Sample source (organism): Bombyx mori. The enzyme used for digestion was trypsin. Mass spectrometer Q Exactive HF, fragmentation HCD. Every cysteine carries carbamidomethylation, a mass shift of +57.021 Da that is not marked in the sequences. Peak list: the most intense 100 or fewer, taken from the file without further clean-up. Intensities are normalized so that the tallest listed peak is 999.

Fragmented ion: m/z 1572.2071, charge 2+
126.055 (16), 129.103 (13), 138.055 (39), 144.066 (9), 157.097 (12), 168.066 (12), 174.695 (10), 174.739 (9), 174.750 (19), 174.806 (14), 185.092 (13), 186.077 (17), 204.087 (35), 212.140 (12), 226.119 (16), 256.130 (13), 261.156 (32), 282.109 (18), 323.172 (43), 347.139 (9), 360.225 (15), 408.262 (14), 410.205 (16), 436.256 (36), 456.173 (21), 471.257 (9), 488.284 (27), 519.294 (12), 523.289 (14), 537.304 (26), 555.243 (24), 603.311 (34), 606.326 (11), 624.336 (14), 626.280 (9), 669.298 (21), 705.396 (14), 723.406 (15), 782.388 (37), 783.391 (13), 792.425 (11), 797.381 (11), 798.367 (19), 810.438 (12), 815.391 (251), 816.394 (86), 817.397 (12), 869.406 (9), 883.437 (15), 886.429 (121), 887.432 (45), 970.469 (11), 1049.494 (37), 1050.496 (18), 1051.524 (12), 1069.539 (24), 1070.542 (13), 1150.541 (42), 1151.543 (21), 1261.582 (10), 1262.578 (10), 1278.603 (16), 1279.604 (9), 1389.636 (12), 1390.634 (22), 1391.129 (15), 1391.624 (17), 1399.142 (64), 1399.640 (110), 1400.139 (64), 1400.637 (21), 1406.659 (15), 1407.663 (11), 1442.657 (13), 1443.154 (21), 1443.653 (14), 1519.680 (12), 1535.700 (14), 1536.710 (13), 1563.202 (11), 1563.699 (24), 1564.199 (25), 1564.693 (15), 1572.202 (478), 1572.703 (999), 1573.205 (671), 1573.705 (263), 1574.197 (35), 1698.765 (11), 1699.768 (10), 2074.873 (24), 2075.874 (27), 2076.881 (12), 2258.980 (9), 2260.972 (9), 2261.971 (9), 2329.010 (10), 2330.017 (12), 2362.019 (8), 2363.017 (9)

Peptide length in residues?
It has 27 residues.

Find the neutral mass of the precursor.
Taking the proton mass 1.00728 off the m/z and then multiplying by 2 gives 3142.400 Da.

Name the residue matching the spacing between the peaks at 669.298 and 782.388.
It works out to 113.090, which fits leucine or isoleucine (L/I) (residue mass 113.084).

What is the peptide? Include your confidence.
VCSPPQITSVSCEYEQQTYAPDDQVNK (0.99)

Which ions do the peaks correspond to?
261.156 is y2, 360.225 is y3, 488.284 is y4, 603.311 is y5, 815.391 is y7, 886.429 is y8, 1049.494 is y9, 1150.541 is y10, 1278.603 is y11, 1406.659 is y12, 1535.700 is y13, 1698.765 is y14, 2074.873 is y17, 2260.972 is y19, 2362.019 is y20, 1399.142 is y24++, 1442.657 is y25++, 347.139 is b3, 669.298 is b6, 782.388 is b7, 883.437 is b8, 970.469 is b9, 1069.539 is b10, 2329.010 is b20, 129.103 is y1-H2O, 471.257 is y4-NH3, 797.381 is y7-H2O, 798.367 is y7-NH3, 869.406 is y8-NH3, 1261.582 is y11-NH3, 1389.636 is y12-NH3, 1390.634 is y24-NH3++, 1051.524 is b10-H2O, 1563.202 is precursor-H2O++, 1563.699 is precursor-NH3++, 1572.202 is precursor++, 157.097 is internal-SP-CO, 185.092 is internal-SP, 226.119 is internal-PQ, 323.172 is internal-PPQ, 410.205 is internal-SPPQ, 436.256 is internal-PPQI, 456.173 is internal-PDDQ, 537.304 is internal-PPQIT, 555.243 is internal-PDDQV, 624.336 is internal-PPQITS, 783.391 is b7 13C, 816.394 is y7 13C, 817.397 is y7 13C2, 887.432 is y8 13C, 1050.496 is y9 13C, 1070.542 is b10 13C, 1151.543 is y10 13C, 1262.578 is y11-NH3 13C, 1279.604 is y11 13C, 1391.129 is y24-NH3++ 13C, 1391.624 is y24-NH3++ 13C2, 1399.640 is y24++ 13C, 1400.139 is y24++ 13C2, 1400.637 is y24++ 13C3, 1407.663 is y12 13C, 1443.154 is y25++ 13C, 1443.653 is y25++ 13C2, 1536.710 is y13 13C, 1564.199 is precursor-NH3++ 13C, 1564.693 is precursor-NH3++ 13C2, 1572.703 is precursor++ 13C, 1573.205 is precursor++ 13C2, 1573.705 is precursor++ 13C3, 1699.768 is y14 13C, 2075.874 is y17 13C, 2076.881 is y17 13C2, 2261.971 is y19 13C, 2330.017 is b20 13C, 2363.017 is y20 13C

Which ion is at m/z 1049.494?
The peak at m/z 1049.494 is assigned to y9, which represents the last 9 residues (YAPDDQVNK), charge 1+.

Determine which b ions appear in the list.
b3, b6, b7, b8, b9, b10 and b20.